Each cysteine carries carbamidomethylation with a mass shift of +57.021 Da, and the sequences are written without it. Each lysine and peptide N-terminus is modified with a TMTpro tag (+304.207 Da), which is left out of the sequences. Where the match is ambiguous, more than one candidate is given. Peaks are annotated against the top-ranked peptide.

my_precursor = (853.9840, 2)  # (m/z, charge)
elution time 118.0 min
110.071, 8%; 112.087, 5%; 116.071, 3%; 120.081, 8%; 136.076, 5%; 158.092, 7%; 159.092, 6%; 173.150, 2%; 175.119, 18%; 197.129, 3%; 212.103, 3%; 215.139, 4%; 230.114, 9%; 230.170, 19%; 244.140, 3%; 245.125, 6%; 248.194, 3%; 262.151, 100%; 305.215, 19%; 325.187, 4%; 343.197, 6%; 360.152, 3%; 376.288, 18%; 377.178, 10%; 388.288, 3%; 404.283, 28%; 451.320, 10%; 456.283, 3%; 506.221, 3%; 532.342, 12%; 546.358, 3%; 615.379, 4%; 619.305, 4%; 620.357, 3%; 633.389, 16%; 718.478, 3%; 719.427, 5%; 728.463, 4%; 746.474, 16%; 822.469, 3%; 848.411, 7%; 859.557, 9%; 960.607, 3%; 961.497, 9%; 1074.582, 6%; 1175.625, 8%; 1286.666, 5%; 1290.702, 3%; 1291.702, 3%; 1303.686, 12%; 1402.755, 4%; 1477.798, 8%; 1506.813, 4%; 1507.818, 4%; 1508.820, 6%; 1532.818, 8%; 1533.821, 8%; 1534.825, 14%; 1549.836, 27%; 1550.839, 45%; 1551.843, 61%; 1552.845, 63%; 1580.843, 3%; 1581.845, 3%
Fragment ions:
* 112.087 = immonium R-NH3
* 158.092 = y1-NH3
* 175.119 = y1
* 197.129 = internal TI-H2O
* 212.103 = internal QT-H2O
* 215.139 = internal TI
* 230.114 = internal QT
* 244.140 = y2-H2O
* 245.125 = y2-NH3
* 262.151 = y2
* 305.215 = tag ion
* 325.187 = internal QTI-H2O
* 343.197 = internal QTI
* 360.152 = y3-NH3
* 376.288 = a1
* 377.178 = y3
* 404.283 = b1
* 456.283 = internal QTII
* 506.221 = y4
* 532.342 = b2
* 615.379 = b3-H2O
* 619.305 = y5
* 633.389 = b3
* 718.478 = a4
* 728.463 = b4-H2O
* 746.474 = b4
* 848.411 = y7
* 859.557 = b5
* 960.607 = b6
* 961.497 = y8
* 1074.582 = y9
* 1175.625 = y10
* 1286.666 = y11-NH3
* 1303.686 = y11
Matches:
* VQTIITQLEDSR 99%
Modifications: only the fixed ones
Calculated monoisotopic mass: 1705.9535 Da
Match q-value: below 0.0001
Protein match: E3 ubiquitin-protein ligase TRIM63 (TRIM63, Q969Q1)
Protein positions: 184-195
Order not shown by the fragments: none

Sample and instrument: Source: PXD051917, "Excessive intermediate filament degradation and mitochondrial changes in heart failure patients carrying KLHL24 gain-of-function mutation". The sample was prepared from Homo sapiens. Protein cleavage by trypsin. The fragmentation method was HCD, and the measurements were made on Orbitrap Exploris 480.